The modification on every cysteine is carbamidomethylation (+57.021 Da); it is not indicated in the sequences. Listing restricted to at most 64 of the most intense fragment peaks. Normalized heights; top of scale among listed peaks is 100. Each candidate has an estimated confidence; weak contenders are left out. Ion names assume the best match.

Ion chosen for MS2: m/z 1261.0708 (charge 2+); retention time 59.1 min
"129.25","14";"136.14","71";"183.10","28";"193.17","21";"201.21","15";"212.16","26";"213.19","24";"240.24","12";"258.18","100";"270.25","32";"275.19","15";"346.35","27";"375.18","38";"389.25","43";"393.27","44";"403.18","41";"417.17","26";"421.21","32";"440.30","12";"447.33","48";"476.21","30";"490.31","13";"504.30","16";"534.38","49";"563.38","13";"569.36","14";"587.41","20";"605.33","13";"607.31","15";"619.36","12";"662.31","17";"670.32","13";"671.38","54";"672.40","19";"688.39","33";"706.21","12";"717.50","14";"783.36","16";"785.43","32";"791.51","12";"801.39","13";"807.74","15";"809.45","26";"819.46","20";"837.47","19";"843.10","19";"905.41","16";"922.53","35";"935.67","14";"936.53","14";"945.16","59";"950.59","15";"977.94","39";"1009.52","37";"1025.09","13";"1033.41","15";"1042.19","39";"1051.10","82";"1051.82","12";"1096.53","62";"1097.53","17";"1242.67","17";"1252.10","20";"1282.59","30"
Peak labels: imm Y at 136.14; b2-H2O at 183.10; b2 at 201.21; b3-H2O at 240.24; b3 at 258.18; y2 at 275.19; y3 at 346.35; b4-H2O at 403.18; b4 at 421.21; y4 at 447.33; a5 at 490.31; y5 at 534.38; a6 at 605.33; a7 at 662.31; y6 at 671.38; y6+i at 672.40; y7 at 785.43; a8 at 809.45; b8-H2O at 819.46; b8 at 837.47; y15^2 at 843.10; y8-NH3 at 905.41; y8 at 922.53; y17^2 at 945.16; y9 at 1009.52; y19^2 at 1051.10; y10 at 1096.53; y10+i at 1097.53; parent-H2O^2 at 1252.10; y11 at 1282.59
Putative peptide: EAGYPDGFSTTLWSSHNHSTAQK
Confidence: near certain
Chemical formula: C110H157N31O38
Intensity explained: 59%
Bonds covered: 15 of 22

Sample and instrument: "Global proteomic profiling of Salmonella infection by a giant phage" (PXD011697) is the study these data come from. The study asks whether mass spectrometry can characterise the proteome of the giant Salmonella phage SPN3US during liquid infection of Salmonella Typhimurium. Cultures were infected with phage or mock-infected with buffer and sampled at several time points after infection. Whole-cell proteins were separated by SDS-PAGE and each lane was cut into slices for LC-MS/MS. Protein digestion was performed with trypsin. Spectra were acquired on Orbitrap Fusion Lumos. Fragment tolerance: 0.5 m/z.